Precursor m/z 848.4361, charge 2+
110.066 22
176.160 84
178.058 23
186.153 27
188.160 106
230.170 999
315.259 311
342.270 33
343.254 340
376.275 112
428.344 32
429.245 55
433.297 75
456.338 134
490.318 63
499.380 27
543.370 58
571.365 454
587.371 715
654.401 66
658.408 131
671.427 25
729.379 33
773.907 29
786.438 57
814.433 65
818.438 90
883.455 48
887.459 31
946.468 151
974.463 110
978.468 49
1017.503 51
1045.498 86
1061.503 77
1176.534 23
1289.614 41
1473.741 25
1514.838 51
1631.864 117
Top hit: (tmt)-ILDM(ox)C(cam)C(cam)APGGK(tmt)
Probability correct: 99%
Modified residues: a TMT 6/10/11-plex tag on the N-terminus, oxidation on M4, carbamidomethylation on C5, carbamidomethylation on C6 and a TMT 6/10/11-plex tag on K11 | Elemental formula: C65[13C]8H124N16[15N]2O21S3 | Calculated monoisotopic mass: 1694.8560 Da | Share of listed intensity explained: 80% | Cleavages seen: 10 of 10 | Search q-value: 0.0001 | Source protein: 28S rRNA (cytosine(4447)-C(5))-methyltransferase (NOP2, P46087) | Residues: 388-398
Annotated peaks:
376.275	y1
433.297	y2
490.318	y3
587.371	y4
658.408	y5
818.438	y6
978.468	y7
343.254	b1
456.338	b2
571.365	b3
1061.503	y8-CH4SO
1176.534	y9-CH4SO
1289.614	y10-CH4SO
654.401	b4-CH4SO
814.433	b5-CH4SO
974.463	b6-CH4SO
1045.498	b7-CH4SO
315.259	a1
428.344	a2
543.370	a3
230.170	tag ion

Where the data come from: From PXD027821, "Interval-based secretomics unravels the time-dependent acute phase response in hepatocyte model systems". Sample: Homo sapiens. Sample conditions: material: secretome (cell culture supernatant). The enzyme used for digestion was trypsin. Measurements were performed with Q Exactive as the instrument.